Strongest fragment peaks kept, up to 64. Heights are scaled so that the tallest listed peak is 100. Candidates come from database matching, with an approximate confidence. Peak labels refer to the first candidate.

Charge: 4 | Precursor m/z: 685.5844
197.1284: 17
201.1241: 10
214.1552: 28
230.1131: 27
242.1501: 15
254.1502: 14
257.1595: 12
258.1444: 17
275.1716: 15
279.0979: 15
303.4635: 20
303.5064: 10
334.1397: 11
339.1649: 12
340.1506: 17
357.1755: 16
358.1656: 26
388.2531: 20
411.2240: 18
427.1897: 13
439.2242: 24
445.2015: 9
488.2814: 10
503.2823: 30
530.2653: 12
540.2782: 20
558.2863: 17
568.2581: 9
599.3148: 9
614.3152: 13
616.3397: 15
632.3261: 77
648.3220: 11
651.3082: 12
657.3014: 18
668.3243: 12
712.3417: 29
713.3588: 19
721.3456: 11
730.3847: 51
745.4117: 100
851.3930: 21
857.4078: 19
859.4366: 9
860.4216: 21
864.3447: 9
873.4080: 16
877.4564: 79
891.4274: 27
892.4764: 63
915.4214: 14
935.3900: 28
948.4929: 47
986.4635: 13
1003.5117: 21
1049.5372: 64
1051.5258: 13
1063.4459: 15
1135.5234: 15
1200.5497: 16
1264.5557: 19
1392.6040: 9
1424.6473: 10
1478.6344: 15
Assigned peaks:
  201.12 TV internal
  214.16 a2
  242.15 b2
  257.16 y2-H2O
  258.14 y2-NH3
  275.17 y2
  279.10 YD internal
  339.16 b3-H2O
  340.15 b3-NH3
  357.18 b3
  388.25 y3
  439.22 b4-NH3
  503.28 y4
  568.26 b5-NH3
  614.32 y5-H2O
  632.33 y5
  648.32 b12-NH3++
  668.32 b6-H2O
  712.34 b13-H2O++
  721.35 b13++
  745.41 y6
  851.39 b15-H2O++
  892.48 y7
  915.42 b16-H2O++
  1003.51 y8-NH3
  1424.65 b13-NH3
Ranked matches: {"QIDVETVADRNAEYDQFLEDIQK": 0.90}
PTMs: none | Precursor error: +1.8 ppm | Explained intensity: 44% | Cleavages seen: 9 of 22 | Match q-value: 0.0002 | Source protein: Cofilin/actin-depolymerizing factor homolog (tsr, P45594) | Location: 36-58 | Measured neutral mass: 2738.308 Da
Likely interfering peptide: TQQSIFEGITAFNQNNLK [z=3] - b2 230.11, b4 445.20, y4 488.28, b5 558.29, y5 616.34, y6 730.38, y7 877.46, y8 948.49, y9 1049.54

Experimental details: The biological source of the sample is Drosophila melanogaster. Recorded for this sample: material: cultured cells; medium: Schneider's Drosophila medium; time: 48 h. Protease for the digest: trypsin. Tandem mass spectra were obtained on Q Exactive HF by means of HCD fragmentation.